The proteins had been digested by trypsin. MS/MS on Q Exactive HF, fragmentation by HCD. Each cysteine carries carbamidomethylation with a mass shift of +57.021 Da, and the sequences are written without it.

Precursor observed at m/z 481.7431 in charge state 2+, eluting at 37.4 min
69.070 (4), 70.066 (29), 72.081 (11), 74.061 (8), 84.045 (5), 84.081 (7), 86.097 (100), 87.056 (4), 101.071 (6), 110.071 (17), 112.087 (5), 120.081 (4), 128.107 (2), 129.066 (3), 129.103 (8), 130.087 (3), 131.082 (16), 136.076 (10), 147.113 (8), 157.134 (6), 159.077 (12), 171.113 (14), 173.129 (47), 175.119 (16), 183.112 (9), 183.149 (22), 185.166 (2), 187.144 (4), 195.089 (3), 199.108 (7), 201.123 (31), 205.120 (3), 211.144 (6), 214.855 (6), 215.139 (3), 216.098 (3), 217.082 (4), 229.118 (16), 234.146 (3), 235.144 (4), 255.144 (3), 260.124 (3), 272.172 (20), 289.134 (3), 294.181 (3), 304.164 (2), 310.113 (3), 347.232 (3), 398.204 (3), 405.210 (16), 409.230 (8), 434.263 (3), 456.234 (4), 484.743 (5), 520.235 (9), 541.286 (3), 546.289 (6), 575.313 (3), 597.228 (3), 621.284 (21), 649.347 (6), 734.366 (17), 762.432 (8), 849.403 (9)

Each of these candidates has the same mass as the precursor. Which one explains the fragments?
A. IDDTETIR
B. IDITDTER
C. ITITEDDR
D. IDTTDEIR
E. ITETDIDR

B, that is, IDITDTER. b and y ions matched: 4 for A, 8 for B, 3 for C, 4 for D and 3 for E.

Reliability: 99%
Peak annotations: 74.061 [immonium T] | 84.045 [immonium E-H2O] | 86.097 [immonium L/I] | 112.087 [immonium R-NH3] | 175.119 [y1] | 201.123 [a2] | 229.118 [b2] | 304.164 [y2] | 405.210 [y3] | 520.235 [y4] | 621.284 [y5] | 734.366 [y6] | 849.403 [y7]